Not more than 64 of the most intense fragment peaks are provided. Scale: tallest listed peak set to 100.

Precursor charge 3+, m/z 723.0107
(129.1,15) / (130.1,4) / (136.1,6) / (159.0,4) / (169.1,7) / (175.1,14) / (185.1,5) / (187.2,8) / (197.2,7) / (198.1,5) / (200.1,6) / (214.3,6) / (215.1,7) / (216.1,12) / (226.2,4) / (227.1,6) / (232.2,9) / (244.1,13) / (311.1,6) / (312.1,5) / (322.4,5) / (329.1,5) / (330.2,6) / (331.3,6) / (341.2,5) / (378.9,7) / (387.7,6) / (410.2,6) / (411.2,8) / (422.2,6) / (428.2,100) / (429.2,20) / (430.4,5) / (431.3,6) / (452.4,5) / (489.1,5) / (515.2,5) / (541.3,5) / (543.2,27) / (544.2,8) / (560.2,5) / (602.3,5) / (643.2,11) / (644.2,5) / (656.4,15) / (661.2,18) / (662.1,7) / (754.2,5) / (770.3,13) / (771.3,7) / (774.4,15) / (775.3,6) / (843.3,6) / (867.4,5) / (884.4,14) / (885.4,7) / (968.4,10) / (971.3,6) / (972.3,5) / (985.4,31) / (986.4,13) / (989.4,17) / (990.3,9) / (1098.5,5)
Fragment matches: 175.1 y1 +R, 232.2 y2 +G, 428.2 y4 +PV, 543.2 y5 +D, 656.4 y6 +I, 770.3 y7 +N, 884.4 y8 +N, 985.4 y9 +T, 1098.5 y10 +I, 200.1 b2 +KA, 489.1 b5 +CAD, 560.2 b6 +A, 661.2 b7 +T, 774.4 b8 +L, 387.7 b8++, 410.2 y4-H2O, 411.2 y4-NH3, 867.4 y8-NH3, 643.2 b7-H2O, 843.3 b9-H3PO4, 422.2 b9-H3PO4++, 968.4 b18++ or y9-NH3, 429.2 y4 13C, 544.2 y5 13C, 662.1 b7 13C, 771.3 y7 13C, 775.3 b8 13C, 885.4 y8 13C, 986.4 y9 13C
Candidates: {"KACADATLS(ph)QITNNIDPVGR": "95%"}
Chemical formula: C86H148N27O34PS
Mass error: -1.7 ppm
Backbone bonds with an ion: 14 of 19
Source protein: Guanine nucleotide-binding protein G(I)/G(S)/G(T) subunit beta-1 (Gnb1, P62874)
Position in protein: 23-42
Protein's organism: Mus musculus
Neutral mass: 2166.010 Da

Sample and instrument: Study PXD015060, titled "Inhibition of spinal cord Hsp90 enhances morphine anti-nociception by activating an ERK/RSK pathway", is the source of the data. Origin (species): Mus musculus. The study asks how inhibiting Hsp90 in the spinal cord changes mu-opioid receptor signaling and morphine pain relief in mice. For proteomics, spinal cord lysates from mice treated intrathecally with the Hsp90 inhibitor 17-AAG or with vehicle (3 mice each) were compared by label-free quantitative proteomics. Experimental condition: material: spinal cord lysate; extract: SDS-PAGE gel slice, in-gel trypsin digest. These spectra were measured on Orbitrap Fusion Lumos. Fragments were measured at unit resolution, so match them within 0.5 m/z.